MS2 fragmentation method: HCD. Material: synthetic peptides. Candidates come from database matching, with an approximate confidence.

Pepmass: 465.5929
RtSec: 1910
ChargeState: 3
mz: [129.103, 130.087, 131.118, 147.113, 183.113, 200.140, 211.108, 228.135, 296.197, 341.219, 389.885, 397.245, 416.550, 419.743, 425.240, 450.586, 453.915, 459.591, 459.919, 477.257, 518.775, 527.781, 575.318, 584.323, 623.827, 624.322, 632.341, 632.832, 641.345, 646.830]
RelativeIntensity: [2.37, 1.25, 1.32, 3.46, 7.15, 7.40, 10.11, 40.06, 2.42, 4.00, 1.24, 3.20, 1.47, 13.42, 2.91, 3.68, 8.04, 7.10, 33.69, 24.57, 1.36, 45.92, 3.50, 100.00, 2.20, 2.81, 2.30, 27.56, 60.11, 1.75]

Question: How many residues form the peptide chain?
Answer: 12 residues long.

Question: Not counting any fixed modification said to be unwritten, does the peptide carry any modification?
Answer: No, nothing to report.

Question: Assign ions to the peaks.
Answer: 129.103 y1-18 | 130.087 y1-17 | 147.113 y1 | 200.140 a2 | 211.108 b2-17 | 228.135 b2 | 341.219 b3 | 389.885 y10^3+ | 419.743 y7^2+ | 425.240 b4-17 | 459.591 precursor-18^3+ | 459.919 precursor-17^3+ | 477.257 y8^2+ | 518.775 y9-18^2+ | 527.781 y9^2+ | 575.318 y10-18^2+ | 584.323 y10^2+ | 632.341 y11-18^2+ | 632.832 y11-17^2+ | 641.345 y11^2+

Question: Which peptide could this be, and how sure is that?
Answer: LNLTDTGRYTLK
Reliability: 0.99